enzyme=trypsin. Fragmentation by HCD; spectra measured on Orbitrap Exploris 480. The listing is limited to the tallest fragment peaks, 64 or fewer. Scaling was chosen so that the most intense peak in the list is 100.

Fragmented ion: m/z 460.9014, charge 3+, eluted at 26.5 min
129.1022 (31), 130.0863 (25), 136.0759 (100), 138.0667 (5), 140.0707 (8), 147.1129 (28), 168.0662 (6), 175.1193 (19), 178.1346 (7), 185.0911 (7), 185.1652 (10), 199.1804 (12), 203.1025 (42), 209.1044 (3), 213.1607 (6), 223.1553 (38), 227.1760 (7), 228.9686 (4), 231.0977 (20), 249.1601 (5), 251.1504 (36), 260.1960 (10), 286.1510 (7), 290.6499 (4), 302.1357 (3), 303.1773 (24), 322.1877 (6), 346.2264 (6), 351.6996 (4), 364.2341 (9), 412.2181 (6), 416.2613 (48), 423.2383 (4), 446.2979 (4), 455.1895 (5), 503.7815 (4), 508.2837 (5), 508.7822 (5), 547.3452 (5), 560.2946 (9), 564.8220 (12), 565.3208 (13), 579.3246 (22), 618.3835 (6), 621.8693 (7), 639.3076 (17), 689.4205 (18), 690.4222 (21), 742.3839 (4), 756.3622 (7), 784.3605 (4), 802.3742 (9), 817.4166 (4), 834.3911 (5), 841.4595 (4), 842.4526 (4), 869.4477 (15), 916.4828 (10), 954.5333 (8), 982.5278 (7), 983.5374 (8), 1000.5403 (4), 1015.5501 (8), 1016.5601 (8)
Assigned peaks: y1 +R = 175.1193, y2 +Q = 303.1773, y3 +I = 416.2613, y4 +Y = 579.3246, y5 +Y = 742.3839, b3 +LAH = 322.1877, b4 +T = 423.2383, b6 +TD = 639.3076, b7 +Y = 802.3742, y2-NH3 = 286.1510, b7-H2O = 784.3605, int. HTTD = 455.1895, imm. Y = 136.0759
Rank 1: LAHTTDYYIQR
ID confidence: 98%
Alternatives: -
Calculated mass: 1379.6834 Da | Error: -0.7 ppm | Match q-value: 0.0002
Looks chimeric with: HLIVVDRDGNLK, charge 3, m/z 460.27; its peaks: y1 = 147.1129, b2 = 251.1504, y2 = 260.1960, b3 = 364.2341, y7 = 817.4166, y8 = 916.4828, y9 = 1015.5501